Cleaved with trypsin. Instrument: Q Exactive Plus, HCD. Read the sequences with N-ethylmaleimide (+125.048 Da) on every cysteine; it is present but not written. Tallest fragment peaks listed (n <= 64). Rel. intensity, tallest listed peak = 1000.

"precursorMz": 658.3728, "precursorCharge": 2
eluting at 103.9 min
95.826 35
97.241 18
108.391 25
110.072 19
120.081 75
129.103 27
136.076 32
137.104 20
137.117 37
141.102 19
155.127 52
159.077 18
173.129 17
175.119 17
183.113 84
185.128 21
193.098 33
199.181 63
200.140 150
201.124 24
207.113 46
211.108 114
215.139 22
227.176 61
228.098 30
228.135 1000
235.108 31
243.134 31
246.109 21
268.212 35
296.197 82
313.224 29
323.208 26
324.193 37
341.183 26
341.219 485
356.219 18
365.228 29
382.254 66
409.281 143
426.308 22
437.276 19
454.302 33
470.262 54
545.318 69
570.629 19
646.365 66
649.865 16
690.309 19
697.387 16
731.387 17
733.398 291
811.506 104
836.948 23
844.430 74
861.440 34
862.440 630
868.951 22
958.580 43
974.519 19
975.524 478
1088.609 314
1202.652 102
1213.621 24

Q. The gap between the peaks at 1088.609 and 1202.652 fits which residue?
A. It works out to 114.043, which fits asparagine (N) (residue mass 114.043).

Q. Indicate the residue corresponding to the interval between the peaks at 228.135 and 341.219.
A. Between the peaks lies a gap of 113.084, matching leucine or isoleucine (L/I), for which the residue mass is 113.084.

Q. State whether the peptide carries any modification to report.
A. Yes. Modification entry: a heavy SILAC label on K11.

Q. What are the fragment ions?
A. y1 (155.127), y2 (268.212), y3 (382.254), y4 (545.318), y5 (646.365), y6 (733.398), y7 (862.440), y8 (975.524), y9 (1088.609), y10 (1202.652), b2 (228.135), b3 (341.219), b4 (454.302), y1-18 (137.117), y3-17 (365.228), y7-18 (844.430), b2-17 (211.108), b3-18 (323.208), b3-17 (324.193), b4-17 (437.276), a2 (200.140), a3 (313.224), a4 (426.308), prec-17(2+) (649.865), internal LL-28 (199.181), internal LE-28 (215.139), internal LL (227.176), internal LE (243.134), internal LLE (356.219), internal NLLE (470.262), immonium Y (136.076)

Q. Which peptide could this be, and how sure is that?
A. INLLESTYNLK(+8) (prob. 0.99)

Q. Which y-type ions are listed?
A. y1, y2, y3, y4, y5, y6, y7, y8, y9 and y10.